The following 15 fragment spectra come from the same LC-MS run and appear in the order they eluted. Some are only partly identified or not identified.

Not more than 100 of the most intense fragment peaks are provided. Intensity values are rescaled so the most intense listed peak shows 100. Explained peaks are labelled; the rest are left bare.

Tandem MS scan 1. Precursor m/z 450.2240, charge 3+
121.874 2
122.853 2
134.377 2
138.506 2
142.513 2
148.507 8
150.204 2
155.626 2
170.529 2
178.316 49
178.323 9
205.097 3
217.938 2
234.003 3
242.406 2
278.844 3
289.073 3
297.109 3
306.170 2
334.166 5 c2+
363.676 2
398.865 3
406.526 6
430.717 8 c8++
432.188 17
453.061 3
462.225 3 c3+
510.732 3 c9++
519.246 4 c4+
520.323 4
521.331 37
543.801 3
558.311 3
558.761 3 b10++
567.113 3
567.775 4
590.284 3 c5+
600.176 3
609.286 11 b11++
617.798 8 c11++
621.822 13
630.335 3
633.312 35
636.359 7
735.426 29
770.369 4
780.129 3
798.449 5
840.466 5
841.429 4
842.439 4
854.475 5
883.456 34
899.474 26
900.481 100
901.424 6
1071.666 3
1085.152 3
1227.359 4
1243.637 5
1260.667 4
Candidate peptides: {"C[Carbamidomethyl]RQGARGGC[Carbamidomethyl]ITL": "90%"}

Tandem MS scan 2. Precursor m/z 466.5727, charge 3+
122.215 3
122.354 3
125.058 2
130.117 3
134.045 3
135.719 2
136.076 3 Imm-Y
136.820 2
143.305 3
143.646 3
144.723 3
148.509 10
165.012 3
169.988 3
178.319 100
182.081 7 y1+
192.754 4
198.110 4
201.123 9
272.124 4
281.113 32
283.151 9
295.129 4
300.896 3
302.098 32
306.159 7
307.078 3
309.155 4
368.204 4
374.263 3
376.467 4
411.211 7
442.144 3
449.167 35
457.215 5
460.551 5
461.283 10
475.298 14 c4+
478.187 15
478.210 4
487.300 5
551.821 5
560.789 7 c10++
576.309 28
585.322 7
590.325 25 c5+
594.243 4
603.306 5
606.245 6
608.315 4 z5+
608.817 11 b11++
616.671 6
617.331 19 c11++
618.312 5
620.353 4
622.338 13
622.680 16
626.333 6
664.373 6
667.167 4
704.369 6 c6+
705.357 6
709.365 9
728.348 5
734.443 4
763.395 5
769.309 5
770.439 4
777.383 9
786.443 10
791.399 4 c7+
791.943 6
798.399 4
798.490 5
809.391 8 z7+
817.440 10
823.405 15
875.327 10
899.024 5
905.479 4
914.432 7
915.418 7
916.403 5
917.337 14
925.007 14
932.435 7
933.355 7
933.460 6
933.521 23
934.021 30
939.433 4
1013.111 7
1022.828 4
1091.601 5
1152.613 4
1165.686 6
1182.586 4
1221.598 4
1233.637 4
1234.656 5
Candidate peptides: {"TISRDNSKNSLY": "90%"}

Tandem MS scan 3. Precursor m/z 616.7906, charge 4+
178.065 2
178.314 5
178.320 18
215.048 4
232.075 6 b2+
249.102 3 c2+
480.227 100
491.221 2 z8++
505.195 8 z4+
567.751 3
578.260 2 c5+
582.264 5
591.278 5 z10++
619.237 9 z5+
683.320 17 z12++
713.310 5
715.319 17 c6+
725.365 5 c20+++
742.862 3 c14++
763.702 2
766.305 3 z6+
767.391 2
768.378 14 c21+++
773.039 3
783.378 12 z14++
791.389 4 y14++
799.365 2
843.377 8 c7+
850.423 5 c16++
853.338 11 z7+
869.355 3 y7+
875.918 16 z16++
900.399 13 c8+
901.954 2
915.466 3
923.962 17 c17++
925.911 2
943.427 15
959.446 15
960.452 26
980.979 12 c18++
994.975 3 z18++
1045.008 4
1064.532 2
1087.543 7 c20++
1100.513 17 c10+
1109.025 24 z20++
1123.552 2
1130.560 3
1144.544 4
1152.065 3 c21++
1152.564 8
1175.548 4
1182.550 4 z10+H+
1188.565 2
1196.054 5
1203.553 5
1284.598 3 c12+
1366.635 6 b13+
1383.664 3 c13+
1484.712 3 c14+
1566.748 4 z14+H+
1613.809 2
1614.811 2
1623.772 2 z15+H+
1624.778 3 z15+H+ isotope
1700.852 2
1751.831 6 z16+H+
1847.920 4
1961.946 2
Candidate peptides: {"AC[Carbamidomethyl]EVTHQGLSSPVTKSFNRGEC[Carbamidomethyl]": "99%"}

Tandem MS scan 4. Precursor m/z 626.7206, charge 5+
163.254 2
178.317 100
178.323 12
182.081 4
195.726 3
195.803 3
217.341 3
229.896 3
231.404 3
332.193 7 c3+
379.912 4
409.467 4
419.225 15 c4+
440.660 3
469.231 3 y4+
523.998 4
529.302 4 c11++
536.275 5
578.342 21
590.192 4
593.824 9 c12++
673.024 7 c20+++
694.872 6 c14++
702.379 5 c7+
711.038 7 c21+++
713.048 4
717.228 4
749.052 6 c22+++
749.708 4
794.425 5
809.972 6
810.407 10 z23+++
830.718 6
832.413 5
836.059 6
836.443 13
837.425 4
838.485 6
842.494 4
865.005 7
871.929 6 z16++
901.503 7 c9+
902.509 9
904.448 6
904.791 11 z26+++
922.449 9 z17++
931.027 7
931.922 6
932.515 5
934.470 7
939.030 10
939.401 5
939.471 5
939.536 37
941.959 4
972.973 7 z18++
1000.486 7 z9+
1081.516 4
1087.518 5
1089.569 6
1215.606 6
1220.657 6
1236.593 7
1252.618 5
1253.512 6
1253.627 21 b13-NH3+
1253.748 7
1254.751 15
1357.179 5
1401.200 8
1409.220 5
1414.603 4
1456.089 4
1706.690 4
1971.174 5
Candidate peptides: {"KADSSPVKAGVETTTPSKQSNNKYAASSYL": "90%"}

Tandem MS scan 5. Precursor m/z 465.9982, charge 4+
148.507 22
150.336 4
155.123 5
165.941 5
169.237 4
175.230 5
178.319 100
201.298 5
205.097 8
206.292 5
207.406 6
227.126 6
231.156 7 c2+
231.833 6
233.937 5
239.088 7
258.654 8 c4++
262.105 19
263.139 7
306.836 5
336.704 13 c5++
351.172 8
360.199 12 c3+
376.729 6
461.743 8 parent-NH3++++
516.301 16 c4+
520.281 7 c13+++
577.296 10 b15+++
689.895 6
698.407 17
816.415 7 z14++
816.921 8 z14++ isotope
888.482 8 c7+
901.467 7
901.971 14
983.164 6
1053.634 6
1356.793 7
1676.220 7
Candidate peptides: {"RGERRDTANLFPQTSL": "90%"}

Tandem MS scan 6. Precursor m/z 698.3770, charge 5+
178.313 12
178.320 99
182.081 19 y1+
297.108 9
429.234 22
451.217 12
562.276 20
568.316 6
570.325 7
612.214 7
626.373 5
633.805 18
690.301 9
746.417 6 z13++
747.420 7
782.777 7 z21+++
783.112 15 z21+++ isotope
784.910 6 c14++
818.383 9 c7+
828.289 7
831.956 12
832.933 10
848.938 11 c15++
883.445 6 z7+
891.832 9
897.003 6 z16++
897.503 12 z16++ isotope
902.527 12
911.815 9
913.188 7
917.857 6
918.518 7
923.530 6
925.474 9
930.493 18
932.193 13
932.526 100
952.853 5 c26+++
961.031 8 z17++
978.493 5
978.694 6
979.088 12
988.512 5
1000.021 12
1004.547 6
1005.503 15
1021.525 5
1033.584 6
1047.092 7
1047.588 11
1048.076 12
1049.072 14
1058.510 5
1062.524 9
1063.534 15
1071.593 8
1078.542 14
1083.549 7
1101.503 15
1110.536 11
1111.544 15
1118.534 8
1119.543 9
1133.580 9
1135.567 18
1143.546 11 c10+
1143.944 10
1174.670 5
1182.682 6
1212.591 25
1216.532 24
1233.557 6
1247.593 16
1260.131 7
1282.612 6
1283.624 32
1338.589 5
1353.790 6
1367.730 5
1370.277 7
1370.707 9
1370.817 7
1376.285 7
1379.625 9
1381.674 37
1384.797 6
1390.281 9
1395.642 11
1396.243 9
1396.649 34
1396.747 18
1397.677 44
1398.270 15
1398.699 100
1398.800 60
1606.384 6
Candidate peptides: {"TC[Carbamidomethyl]TVTHTDLPSPLKQTISRPKGVALHRPDVY": "90%"}

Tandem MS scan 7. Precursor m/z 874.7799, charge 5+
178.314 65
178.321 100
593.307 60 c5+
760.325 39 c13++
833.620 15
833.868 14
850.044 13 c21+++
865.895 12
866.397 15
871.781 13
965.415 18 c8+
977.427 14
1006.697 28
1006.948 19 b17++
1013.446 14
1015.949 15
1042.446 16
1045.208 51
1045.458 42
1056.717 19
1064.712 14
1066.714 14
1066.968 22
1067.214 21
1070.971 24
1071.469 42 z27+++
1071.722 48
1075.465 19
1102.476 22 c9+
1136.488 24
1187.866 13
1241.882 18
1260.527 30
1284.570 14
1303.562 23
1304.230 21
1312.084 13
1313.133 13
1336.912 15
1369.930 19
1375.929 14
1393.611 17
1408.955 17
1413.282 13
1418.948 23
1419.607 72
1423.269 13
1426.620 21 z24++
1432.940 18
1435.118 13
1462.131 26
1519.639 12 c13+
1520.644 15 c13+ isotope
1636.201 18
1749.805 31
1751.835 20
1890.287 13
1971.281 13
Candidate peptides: {"SC[Carbamidomethyl]VTKDPC[Carbamidomethyl]HGVTC[Carbamidomethyl]RPQETC[Carbamidomethyl]KEQGGQGVC[Carbamidomethyl]LPNYEATC[Carbamidomethyl]W": "60%"}

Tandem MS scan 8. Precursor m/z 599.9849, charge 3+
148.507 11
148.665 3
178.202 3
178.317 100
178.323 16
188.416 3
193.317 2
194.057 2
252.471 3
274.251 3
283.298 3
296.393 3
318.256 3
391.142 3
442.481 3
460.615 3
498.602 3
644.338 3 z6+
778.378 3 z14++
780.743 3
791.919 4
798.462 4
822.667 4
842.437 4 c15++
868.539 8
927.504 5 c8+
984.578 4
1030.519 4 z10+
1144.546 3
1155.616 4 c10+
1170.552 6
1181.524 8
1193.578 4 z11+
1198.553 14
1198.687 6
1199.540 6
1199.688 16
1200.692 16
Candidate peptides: {"LIQPHYASDLDKVEGL": "90%"}

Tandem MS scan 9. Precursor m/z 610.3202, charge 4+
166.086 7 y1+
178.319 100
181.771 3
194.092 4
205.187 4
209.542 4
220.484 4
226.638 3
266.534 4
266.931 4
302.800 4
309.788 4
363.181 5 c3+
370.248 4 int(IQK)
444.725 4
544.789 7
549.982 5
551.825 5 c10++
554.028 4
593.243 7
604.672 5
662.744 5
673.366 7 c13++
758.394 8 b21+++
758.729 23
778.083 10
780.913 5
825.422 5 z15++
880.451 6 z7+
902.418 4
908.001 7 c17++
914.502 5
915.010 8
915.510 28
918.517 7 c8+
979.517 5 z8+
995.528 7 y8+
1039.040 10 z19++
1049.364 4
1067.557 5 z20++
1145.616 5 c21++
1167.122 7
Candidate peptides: {"C[Carbamidomethyl]KGSVIQKALGGEDVRVTC[Carbamidomethyl]TLF": "90%"}

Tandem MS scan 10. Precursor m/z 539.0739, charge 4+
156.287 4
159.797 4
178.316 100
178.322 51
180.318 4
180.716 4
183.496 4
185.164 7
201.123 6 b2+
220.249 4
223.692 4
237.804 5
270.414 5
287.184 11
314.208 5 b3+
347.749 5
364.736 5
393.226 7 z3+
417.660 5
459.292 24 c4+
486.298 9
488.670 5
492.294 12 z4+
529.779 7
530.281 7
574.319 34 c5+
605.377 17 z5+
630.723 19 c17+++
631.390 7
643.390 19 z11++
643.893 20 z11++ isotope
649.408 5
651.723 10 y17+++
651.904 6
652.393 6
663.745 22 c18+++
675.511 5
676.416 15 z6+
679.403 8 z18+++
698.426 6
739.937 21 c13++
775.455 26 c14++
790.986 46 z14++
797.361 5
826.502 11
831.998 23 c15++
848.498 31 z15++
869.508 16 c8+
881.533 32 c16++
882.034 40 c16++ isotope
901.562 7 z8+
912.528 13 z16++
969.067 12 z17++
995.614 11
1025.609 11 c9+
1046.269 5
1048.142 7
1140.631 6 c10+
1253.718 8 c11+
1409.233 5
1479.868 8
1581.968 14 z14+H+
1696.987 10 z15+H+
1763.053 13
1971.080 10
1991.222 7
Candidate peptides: {"TVLQDVPVRDLKPAIVKVY": "99%"}

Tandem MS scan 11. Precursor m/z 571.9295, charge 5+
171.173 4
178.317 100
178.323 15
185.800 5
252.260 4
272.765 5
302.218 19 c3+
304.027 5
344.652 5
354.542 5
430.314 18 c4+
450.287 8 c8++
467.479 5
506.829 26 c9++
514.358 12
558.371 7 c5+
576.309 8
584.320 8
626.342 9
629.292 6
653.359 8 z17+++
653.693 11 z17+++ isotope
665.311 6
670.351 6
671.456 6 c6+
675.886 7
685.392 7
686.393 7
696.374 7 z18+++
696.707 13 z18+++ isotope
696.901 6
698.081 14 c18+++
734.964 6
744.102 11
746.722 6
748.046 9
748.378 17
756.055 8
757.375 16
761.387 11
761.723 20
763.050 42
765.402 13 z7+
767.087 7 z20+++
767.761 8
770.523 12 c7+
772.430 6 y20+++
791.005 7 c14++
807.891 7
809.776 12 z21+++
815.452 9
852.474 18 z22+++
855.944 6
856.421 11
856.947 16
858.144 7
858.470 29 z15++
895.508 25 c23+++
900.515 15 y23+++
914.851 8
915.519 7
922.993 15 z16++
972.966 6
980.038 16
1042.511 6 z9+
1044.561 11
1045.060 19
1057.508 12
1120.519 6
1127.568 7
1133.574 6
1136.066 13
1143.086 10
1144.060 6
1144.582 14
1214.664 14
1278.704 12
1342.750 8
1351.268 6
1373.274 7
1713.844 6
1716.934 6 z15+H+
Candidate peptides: {"VGKKQLVEIEKVVLHPNYHQVDIGL": "99%"}

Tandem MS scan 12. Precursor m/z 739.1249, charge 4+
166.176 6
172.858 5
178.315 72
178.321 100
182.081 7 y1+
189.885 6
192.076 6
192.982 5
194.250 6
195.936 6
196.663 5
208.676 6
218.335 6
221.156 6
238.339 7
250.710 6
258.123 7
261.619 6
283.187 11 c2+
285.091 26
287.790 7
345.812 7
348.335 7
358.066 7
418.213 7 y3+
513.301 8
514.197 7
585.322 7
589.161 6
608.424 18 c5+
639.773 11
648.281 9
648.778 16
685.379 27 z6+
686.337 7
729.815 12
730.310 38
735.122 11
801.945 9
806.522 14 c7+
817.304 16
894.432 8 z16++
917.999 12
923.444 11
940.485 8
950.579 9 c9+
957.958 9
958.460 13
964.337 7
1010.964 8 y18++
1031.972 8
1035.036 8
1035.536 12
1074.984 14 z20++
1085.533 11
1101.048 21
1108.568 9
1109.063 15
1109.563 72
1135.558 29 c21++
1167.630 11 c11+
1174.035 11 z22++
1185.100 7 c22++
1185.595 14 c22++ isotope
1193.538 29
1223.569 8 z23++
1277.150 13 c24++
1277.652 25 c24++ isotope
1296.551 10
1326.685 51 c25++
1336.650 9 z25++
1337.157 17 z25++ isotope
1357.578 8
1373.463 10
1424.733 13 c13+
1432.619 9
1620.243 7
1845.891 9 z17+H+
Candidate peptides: {"KHLIVTPSGC[Carbamidomethyl]GEQNMIGMTPTVIAVHY": "90%"}

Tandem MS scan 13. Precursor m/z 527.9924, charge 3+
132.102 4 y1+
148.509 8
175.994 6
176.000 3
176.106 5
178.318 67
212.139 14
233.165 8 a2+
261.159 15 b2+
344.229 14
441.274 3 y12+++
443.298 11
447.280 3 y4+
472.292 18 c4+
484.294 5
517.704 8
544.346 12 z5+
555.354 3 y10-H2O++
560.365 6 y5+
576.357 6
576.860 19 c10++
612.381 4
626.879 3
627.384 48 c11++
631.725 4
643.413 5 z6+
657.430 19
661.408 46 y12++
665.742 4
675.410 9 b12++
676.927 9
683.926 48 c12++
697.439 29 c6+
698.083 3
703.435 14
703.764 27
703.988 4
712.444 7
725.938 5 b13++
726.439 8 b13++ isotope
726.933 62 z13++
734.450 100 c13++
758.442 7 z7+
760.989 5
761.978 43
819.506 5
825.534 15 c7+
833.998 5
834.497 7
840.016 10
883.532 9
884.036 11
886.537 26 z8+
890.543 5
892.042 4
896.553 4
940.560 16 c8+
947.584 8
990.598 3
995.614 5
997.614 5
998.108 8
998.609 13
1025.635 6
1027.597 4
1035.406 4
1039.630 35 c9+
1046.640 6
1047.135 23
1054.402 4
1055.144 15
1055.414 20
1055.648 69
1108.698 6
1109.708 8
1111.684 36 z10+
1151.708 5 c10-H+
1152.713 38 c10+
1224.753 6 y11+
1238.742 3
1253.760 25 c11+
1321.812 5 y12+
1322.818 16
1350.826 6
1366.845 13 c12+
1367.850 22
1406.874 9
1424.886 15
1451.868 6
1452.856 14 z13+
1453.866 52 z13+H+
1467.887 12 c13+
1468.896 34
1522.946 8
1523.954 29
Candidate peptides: {"IFPPKPKDVLTITL": "99%"}

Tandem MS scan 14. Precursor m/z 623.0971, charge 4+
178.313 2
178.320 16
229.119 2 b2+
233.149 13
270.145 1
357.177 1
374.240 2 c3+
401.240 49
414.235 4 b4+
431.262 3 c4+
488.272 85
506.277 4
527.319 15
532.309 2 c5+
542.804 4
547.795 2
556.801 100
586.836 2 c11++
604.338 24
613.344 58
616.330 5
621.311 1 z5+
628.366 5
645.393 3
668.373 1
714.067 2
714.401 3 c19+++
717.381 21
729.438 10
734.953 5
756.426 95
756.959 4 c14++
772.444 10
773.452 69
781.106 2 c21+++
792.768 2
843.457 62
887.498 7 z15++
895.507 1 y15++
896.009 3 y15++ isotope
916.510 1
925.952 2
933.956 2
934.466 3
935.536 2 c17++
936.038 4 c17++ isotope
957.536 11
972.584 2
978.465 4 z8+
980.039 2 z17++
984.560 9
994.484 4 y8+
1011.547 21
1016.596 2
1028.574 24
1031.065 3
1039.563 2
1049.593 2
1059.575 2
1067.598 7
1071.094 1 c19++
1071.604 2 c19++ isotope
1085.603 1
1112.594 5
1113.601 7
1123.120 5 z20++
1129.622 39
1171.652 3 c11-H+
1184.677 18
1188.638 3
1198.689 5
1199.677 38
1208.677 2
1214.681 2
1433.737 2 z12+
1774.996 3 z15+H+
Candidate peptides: {"VEKGTQGKIVDLVKELDRDTVF": "90%"}

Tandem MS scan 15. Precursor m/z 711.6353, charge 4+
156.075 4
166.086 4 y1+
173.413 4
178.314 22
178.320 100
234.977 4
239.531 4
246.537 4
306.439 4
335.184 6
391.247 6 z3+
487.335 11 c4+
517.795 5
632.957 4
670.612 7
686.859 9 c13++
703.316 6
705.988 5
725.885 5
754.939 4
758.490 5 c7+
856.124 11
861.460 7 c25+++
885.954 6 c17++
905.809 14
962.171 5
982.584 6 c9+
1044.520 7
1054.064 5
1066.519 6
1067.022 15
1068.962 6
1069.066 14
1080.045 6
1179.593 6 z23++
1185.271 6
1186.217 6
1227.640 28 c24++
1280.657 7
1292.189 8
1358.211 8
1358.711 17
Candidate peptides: {"LRVTTVASHTSDSDVPSGVTEVVVKLF": "90%"}

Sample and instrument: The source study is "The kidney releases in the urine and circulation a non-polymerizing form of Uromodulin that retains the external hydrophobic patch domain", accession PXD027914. The sample material stems from Homo sapiens. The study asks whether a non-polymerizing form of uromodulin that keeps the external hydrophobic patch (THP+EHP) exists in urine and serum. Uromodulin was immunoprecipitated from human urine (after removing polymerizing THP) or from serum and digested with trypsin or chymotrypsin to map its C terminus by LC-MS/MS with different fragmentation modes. Recorded for this sample: method: Orbitrap Fusion Lumos, chymotrypsin digest, EThcD. Digestion was done with chymotrypsin. The technique used to fragment the peptides was EThcD.